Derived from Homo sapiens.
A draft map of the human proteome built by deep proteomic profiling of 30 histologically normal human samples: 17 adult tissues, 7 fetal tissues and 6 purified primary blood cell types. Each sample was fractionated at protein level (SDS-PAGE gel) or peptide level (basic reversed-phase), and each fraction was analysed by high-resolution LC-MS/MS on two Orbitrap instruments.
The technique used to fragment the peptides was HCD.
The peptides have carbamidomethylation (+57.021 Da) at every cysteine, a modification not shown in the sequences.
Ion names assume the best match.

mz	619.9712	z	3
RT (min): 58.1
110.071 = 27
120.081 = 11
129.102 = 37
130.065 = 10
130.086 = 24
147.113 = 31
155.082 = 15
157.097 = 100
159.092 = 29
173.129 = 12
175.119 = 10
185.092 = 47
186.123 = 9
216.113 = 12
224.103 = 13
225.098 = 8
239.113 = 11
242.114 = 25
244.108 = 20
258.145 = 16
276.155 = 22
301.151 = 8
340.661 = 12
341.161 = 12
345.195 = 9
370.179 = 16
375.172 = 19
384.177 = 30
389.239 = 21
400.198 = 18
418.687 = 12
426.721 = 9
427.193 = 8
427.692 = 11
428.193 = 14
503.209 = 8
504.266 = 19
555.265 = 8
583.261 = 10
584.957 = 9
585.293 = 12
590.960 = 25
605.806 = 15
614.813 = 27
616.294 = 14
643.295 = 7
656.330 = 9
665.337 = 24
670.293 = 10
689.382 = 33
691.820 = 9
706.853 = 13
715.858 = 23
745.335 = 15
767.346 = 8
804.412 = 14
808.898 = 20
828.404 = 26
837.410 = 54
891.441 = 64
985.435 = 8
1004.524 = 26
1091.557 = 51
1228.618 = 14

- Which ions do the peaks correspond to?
  y1 at 147.113, y2 at 276.155, y3 at 389.239, y4 at 504.266, y6 at 689.382, y6++ at 345.195, y7 at 804.412, y8 at 891.441, y9 at 1004.524, y10 at 1091.557, y11 at 1228.618, y11++ at 614.813, y12++ at 665.337, y13++ at 715.858, y14++ at 808.898, y15++ at 837.410, y16+++ at 590.960, b2 at 185.092, b3 at 242.114, b4 at 428.193, b7 at 767.346, b7++ at 384.177, b8++ at 427.692, y1-H2O at 129.102, y1-NH3 at 130.086, y2-H2O at 258.145, y11-H2O++ at 605.806, y12-H2O++ at 656.330, y13-H2O++ at 706.853, y15-H2O++ at 828.404, b3-H2O at 224.103, b7-H2O++ at 375.172, b8-H2O++ at 418.687, a2 at 157.097, a4 at 400.198, internal PG at 155.082, internal GK at 186.123, internal GW-CO at 216.113, internal HS at 225.098, internal TH at 239.113, internal GW at 244.108, internal DGK at 301.151, internal PGW at 341.161, internal TTHS at 427.193, imm H at 110.071, imm W at 159.092

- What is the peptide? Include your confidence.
  SPGWTTHSISDGKDLEK (secure)